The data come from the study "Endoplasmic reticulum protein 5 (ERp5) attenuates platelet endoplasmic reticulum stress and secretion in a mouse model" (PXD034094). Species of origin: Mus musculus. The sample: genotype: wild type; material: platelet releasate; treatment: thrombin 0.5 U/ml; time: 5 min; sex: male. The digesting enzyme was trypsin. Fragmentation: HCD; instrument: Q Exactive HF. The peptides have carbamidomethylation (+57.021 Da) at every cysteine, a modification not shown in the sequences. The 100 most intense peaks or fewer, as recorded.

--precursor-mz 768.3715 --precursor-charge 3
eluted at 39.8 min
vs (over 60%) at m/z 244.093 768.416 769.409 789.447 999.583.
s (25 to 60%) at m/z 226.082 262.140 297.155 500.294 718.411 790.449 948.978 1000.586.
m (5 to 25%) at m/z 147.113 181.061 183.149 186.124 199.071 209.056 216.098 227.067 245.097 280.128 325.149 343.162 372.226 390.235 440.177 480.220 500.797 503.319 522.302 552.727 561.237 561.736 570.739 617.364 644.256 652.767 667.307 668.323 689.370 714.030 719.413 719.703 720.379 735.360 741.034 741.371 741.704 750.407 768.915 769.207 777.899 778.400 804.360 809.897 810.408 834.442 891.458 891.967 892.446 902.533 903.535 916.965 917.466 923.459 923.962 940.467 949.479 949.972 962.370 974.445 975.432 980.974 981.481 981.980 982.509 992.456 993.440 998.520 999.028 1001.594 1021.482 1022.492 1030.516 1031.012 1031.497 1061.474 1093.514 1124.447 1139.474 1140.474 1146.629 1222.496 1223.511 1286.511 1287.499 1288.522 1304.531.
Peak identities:
* 147.113 = y1 +K
* 262.140 = y2 +D
* 390.235 = y3 +K
* 503.319 = y4 +L
* 617.364 = y5 +N
* 718.411 = y6 +T
* 789.447 = y7 +A
* 902.533 = y8 +L
* 999.583 = y9 +P
* 500.294 = y9 2+
* 1146.629 = y10 +M(+15.99)
* 741.371 = y13 2+ +TSM(+15.99)
* 809.897 = y14 2+ +H
* 923.459 = y16 2+ +NL
* 980.974 = y17 2+ +D
* 1030.516 = y18 2+ +V
* 244.093 = b2 +EN
* 343.162 = b3 +V
* 1304.531 = b11
* 652.767 = b11 2+
* 1021.482 = b18 2+
* 372.226 = y3-H2O
* 777.899 = y14-CH4SO 2+
* 891.458 = y16-CH4SO 2+
* 948.978 = y17-CH4SO 2+
* 226.082 = b2-H2O
* 227.067 = b2-NH3
* 325.149 = b3-H2O
* 440.177 = b4-H2O
* 667.307 = b6-H2O
* 804.360 = b7-H2O
* 1139.474 = b10-H2O
* 570.739 = b10-NH3 2+
* 1286.511 = b11-H2O
* 644.256 = b11-NH3 2+
* 216.098 = a2
* 245.097 = M(+15.99)P internal
* 480.220 = DNLH internal
* 500.797 = y9 2+ 13C
* 719.413 = y6 13C
* 778.400 = y14-CH4SO 2+ 13C
* 790.449 = y7 13C
* 891.967 = y16-CH4SO 2+ 13C
* 903.535 = y8 13C
* 923.962 = y16 2+ 13C
* 949.479 = y17-CH4SO 2+ 13C
* 949.972 = y17-CH4SO 2+ 13C2
* 981.481 = y17 2+ 13C
* 981.980 = y17 2+ 13C2
* 1000.586 = y9 13C
* 1001.594 = y9 13C2
* 1031.012 = y18 2+ 13C
* 1140.474 = b10-H2O 13C
Assignment: ENVDNLHTSM(+15.99)M(+15.99)PLATNLKDK (high)
Mods: oxidation on M10 and oxidation on M11 | Calculated monoisotopic mass: 2302.0933 Da | Mass error: -0.3 ppm | Explained intensity: 62% | Bond coverage: 15 of 19 | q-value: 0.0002 | Protein match: Apolipoprotein A-IV (Apoa4, P06728) | Protein's organism: Mus musculus | Precursor neutral mass: 2302.093 Da | Residues the ladder does not order: E1-N2, N5-L6, T8-M10